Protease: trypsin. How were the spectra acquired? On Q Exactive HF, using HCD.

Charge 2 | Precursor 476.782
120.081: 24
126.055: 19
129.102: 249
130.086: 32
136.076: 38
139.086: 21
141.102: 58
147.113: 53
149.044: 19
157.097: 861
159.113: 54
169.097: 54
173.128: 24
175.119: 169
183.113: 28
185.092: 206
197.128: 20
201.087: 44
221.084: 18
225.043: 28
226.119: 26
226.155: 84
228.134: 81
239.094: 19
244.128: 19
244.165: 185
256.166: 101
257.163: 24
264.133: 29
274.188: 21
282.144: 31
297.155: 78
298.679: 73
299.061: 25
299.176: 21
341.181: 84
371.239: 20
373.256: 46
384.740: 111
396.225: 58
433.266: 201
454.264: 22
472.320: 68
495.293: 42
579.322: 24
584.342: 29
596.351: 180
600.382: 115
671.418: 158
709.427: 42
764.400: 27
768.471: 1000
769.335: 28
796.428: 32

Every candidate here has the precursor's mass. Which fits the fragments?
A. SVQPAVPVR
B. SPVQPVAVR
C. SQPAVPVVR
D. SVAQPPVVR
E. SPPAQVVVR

Choice E, SPPAQVVVR. Series b and y, matched ions: 4 for A, 6 for B, 4 for C, 4 for D and 11 for E.

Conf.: 0.99
Matched peaks: 141.102 is int. PA-CO, 157.097 is a2, 169.097 is int. PA, 175.119 is y1, 185.092 is b2, 228.134 is int. QV, 257.163 is y2-NH3, 264.133 is b3-H2O, 274.188 is y2, 282.144 is b3, 297.155 is int. PAQ, 373.256 is y3, 384.740 is y7^2+, 396.225 is int. PAQV, 433.266 is y8^2+, 472.320 is y4, 495.293 is int. PAQVV, 600.382 is y5, 671.418 is y6, 768.471 is y7